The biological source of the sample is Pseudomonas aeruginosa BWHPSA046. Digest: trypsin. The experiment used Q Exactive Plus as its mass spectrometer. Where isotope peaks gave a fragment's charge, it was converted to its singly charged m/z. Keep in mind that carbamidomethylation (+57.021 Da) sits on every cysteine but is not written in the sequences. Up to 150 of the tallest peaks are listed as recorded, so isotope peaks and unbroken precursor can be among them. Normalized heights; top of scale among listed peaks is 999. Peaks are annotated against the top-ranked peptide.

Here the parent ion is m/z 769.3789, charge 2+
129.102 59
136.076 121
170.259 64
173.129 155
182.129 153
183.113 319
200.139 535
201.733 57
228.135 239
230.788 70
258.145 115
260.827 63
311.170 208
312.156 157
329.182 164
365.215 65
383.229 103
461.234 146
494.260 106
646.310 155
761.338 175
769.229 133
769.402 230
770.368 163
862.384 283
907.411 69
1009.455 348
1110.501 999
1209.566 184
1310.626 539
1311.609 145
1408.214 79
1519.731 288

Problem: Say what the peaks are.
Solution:
  461.234 y4
  646.310 y6
  761.338 y7
  862.384 y8
  1009.455 y9
  1110.501 y10
  1209.566 y11
  1310.626 y12
  228.135 b2
  329.182 b3
  129.102 y1-H2O
  258.145 y2-NH3
  311.170 b3-H2O
  312.156 b3-NH3
  200.139 a2

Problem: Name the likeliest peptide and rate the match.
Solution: QVTVTFTDANGEQK (very high)

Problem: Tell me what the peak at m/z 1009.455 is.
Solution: The identity of the m/z 1009.455 peak is y9: the last 9 residues (FTDANGEQK), charge 1+.

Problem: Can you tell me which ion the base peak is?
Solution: m/z: 1110.501 | Ion: y10 | Description: the last 10 residues (TFTDANGEQK), charge 1+

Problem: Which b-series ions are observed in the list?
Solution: b2 and b3.

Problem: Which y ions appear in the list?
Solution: y4, y6, y7, y8, y9, y10, y11 and y12.